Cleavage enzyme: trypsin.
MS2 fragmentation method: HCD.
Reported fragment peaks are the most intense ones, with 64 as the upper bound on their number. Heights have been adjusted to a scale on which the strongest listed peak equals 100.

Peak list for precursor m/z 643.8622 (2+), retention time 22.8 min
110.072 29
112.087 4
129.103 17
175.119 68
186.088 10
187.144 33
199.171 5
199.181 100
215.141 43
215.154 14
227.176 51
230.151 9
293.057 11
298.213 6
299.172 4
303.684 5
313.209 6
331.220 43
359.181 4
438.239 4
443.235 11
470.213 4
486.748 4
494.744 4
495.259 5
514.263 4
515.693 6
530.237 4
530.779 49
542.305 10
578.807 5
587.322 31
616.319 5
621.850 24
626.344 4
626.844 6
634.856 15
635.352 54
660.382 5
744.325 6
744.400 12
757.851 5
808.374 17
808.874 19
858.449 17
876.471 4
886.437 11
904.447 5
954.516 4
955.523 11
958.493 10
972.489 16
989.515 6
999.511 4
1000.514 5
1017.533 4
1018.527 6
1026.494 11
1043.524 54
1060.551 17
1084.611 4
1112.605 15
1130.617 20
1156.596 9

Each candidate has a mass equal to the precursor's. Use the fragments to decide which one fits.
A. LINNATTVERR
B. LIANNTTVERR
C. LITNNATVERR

Which one? B, LIANNTTVERR.

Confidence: 0.99
Marked peaks: 112.087 [Imm-R-NH3], 175.119 [y1], 186.088 [int AN], 199.181 [a2], 227.176 [b2], 298.213 [b3], 299.172 [int IAN], 313.209 [y2-H2O], 331.220 [y2], 438.239 [y7^2], 443.235 [y3-NH3], 486.748 [y8-NH3^2], 495.259 [y8^2], 530.779 [y9^2], 542.305 [y4-NH3], 578.807 [y10-NH3^2], 587.322 [y10^2], 634.856 [p-H2O^2], 635.352 [p-NH3^2], 660.382 [y5], 744.400 [y6-NH3], 858.449 [y7-NH3], 972.489 [y8-NH3], 989.515 [y8], 1043.524 [y9-NH3], 1060.551 [y9], 1084.611 [a10], 1112.605 [b10]